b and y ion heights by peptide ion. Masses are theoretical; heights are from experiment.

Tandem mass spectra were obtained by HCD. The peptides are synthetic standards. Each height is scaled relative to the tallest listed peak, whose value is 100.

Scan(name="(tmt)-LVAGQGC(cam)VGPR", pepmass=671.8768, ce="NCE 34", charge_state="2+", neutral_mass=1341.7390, peaks=[(175.119, 11, "y1"), (272.172, 7, "y2"), (329.193, 12, "y3"), (343.254, 100, "b1"), (428.262, 7, "y4"), (442.323, 60, "b2"), (513.360, 30, "b3"), (570.381, 9, "b4"), (588.292, 2, "y5"), (645.314, 10, "y6"), (698.440, 16, "b5"), (755.461, 12, "b6"), (773.372, 7, "y7"), (830.394, 28, "y8"), (901.431, 56, "y9"), (915.492, 26, "b7"), (1000.499, 60, "y10"), (1014.560, 14, "b8"), (1071.582, 11, "b9")])

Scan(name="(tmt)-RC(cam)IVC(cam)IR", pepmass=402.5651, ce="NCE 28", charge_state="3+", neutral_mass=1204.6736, peaks=[(175.119, 54, "y1"), (193.639, 29, "b1^2"), (224.620, 5, "y3^2"), (273.655, 33, "b2^2"), (274.155, 14, "y4^2"), (288.203, 15, "y2"), (330.197, 10, "b3^2"), (330.697, 3, "y5^2"), (379.731, 35, "b4^2"), (386.271, 5, "b1"), (410.712, 3, "y6^2"), (448.234, 100, "y3"), (459.746, 92, "b5^2"), (516.288, 30, "b6^2"), (546.302, 2, "b2"), (547.302, 60, "y4"), (660.386, 17, "y5"), (820.417, 7, "y6"), (918.485, 2, "b5")])

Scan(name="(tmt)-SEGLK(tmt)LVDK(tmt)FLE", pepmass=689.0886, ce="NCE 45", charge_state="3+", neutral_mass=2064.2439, peaks=[(148.060, 5, "y1"), (261.145, 5, "y2"), (317.202, 47, "b1"), (446.245, 53, "b2"), (487.308, 57, "b5^2"), (503.266, 46, "b3"), (543.850, 34, "b6^2"), (593.384, 40, "b7^2"), (616.350, 35, "b4"), (650.897, 100, "b8^2"), (725.458, 2, "y8^2"), (765.471, 60, "y4"), (810.510, 20, "y10^2"), (880.498, 21, "y5"), (973.608, 9, "b5"), (979.566, 11, "y6"), (1086.692, 4, "b6"), (1092.650, 9, "y7"), (1185.761, 3, "b7"), (1300.788, 5, "b8")])

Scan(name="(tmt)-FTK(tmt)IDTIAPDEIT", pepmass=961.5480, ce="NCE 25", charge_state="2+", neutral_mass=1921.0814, peaks=[(233.150, 2, "y2"), (362.192, 1, "y3"), (377.239, 3, "b1"), (478.286, 2, "b2"), (574.272, 48, "y5"), (582.855, 8, "b6^2"), (639.397, 40, "b7^2"), (645.309, 23, "y6"), (674.916, 100, "b8^2"), (723.442, 4, "b9^2"), (780.956, 47, "b10^2"), (835.544, 2, "b3"), (845.477, 80, "b11^2"), (859.441, 4, "y8"), (902.019, 90, "b12^2"), (948.628, 2, "b4"), (1063.655, 8, "b5"), (1164.703, 2, "b6"), (1277.787, 7, "b7"), (1348.824, 10, "b8")])

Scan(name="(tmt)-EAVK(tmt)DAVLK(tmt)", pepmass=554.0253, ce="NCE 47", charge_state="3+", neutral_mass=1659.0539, peaks=[(359.213, 61, "b1"), (376.276, 76, "y1"), (430.250, 66, "b2"), (443.792, 4, "b4^2"), (489.360, 46, "y2"), (501.305, 100, "b5^2"), (529.318, 37, "b3"), (536.824, 36, "b6^2"), (566.379, 5, "y6^2"), (586.358, 18, "b7^2"), (588.428, 19, "y3"), (615.913, 2, "y7^2"), (642.900, 3, "b8^2"), (651.431, 8, "y8^2"), (659.465, 34, "y4"), (774.492, 19, "y5"), (1001.603, 9, "b5"), (1072.640, 6, "b6")])

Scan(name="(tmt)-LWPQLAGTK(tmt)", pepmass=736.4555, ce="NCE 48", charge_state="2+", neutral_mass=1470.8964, peaks=[(343.254, 100, "b1"), (376.276, 21, "y1"), (477.323, 9, "y2"), (529.334, 20, "b2"), (534.345, 22, "y3"), (605.382, 19, "y4"), (718.466, 9, "y5"), (754.445, 5, "b4"), (846.525, 2, "y6"), (867.529, 1, "b5"), (943.577, 8, "y7")])

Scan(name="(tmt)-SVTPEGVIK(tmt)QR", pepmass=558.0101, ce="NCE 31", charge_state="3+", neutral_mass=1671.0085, peaks=[(175.119, 23, "y1"), (303.178, 3, "y2"), (317.202, 9, "b1"), (330.721, 3, "y3^2"), (387.263, 6, "y4^2"), (416.271, 17, "b2"), (436.798, 2, "y5^2"), (465.308, 100, "y6^2"), (517.318, 45, "b3"), (578.356, 43, "y8^2"), (628.880, 26, "y9^2"), (660.435, 8, "y3"), (678.414, 20, "y10^2"), (685.426, 35, "b9^2"), (743.414, 44, "b5"), (749.456, 51, "b10^2"), (773.519, 9, "y4"), (800.435, 39, "b6"), (899.504, 24, "b7"), (929.609, 6, "y6"), (1012.588, 4, "b8"), (1058.652, 3, "y7"), (1155.705, 20, "y8"), (1256.752, 3, "y9")])

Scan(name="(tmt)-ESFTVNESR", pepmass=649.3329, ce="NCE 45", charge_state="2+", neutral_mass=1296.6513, peaks=[(175.119, 20, "y1"), (262.151, 62, "y2"), (359.213, 48, "b1"), (391.194, 6, "y3"), (446.245, 70, "b2"), (505.237, 6, "y4"), (593.313, 100, "b3"), (604.305, 5, "y5"), (705.353, 4, "y6"), (852.421, 2, "y7"), (907.472, 5, "b6"), (939.453, 10, "y8")])

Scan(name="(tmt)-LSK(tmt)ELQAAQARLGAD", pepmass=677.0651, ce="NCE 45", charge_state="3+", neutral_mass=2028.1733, peaks=[(134.045, 21, "y1"), (205.082, 14, "y2"), (262.103, 6, "y3"), (343.254, 57, "b1"), (375.187, 8, "y4"), (394.276, 18, "b3^2"), (430.286, 25, "b2"), (458.797, 100, "b4^2"), (515.339, 47, "b5^2"), (531.289, 12, "y5"), (579.368, 94, "b6^2"), (602.326, 17, "y6"), (614.887, 70, "b7^2"), (650.405, 42, "b8^2"), (714.435, 27, "b9^2"), (730.384, 9, "y7"), (749.953, 13, "b10^2"), (801.421, 25, "y8"), (843.970, 13, "y14^2"), (872.458, 32, "y9"), (916.587, 6, "b4"), (1113.601, 26, "y11"), (1242.644, 10, "y12")])

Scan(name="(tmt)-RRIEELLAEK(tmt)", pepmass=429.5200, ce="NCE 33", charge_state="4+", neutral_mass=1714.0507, peaks=[(262.171, 7, "b4^3"), (271.690, 1, "b2^2"), (305.185, 57, "b5^3"), (342.880, 25, "b6^3"), (376.276, 81, "y1"), (380.575, 10, "b7^3"), (386.271, 1, "b1"), (392.753, 9, "b4^2"), (404.254, 3, "b8^3"), (457.274, 100, "b5^2"), (505.318, 78, "y2"), (513.817, 98, "b6^2"), (570.359, 66, "b7^2"), (576.355, 47, "y3"), (605.877, 24, "b8^2"), (689.440, 2, "y4")])

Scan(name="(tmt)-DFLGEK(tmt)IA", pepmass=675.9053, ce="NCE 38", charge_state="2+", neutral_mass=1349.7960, peaks=[(345.197, 100, "b1"), (492.266, 58, "b2"), (560.397, 40, "y3"), (574.839, 92, "b6^2"), (605.350, 51, "b3"), (631.381, 47, "b7^2"), (662.371, 21, "b4"), (689.440, 13, "y4"), (746.461, 55, "y5"), (791.414, 35, "b5"), (859.545, 22, "y6"), (1006.613, 34, "y7")])